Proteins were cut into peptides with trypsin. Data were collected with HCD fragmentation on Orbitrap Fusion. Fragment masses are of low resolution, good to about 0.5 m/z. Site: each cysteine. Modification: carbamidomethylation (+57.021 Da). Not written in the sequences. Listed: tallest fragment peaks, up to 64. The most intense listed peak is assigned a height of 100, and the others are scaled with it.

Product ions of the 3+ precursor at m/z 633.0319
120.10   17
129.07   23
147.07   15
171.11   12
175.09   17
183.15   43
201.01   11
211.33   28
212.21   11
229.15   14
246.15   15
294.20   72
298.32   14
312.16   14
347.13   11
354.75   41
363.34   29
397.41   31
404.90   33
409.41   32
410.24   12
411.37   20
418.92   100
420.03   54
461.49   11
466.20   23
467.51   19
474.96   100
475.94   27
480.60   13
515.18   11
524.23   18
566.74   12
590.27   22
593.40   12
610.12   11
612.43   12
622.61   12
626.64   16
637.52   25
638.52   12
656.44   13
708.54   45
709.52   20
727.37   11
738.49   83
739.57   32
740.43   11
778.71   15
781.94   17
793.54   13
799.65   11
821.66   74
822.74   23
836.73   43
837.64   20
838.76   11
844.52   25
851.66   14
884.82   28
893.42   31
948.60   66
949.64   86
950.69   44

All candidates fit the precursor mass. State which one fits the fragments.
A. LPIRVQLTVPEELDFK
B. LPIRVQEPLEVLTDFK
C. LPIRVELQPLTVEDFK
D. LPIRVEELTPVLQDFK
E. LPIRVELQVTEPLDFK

C, that is, LPIRVELQPLTVEDFK.

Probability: 0.99
Explained peaks: 120.10 -> immonium F, 147.07 -> y1, 183.15 -> a2, 211.33 -> b2, 294.20 -> y2, 354.75 -> b6^2, 409.41 -> y3, 410.24 -> y3 M+1, 411.37 -> b7^2, 474.96 -> y8^2, 480.60 -> b4, 524.23 -> b9^2, 637.52 -> y5, 638.52 -> y5 M+1, 708.54 -> b6, 738.49 -> y6, 739.57 -> y6 M+1, 793.54 -> b14-H2O^2 or a7, 821.66 -> b7, 822.74 -> b7 M+1, 851.66 -> y7, 948.60 -> y8, 949.64 -> b8, 950.69 -> b8 M+1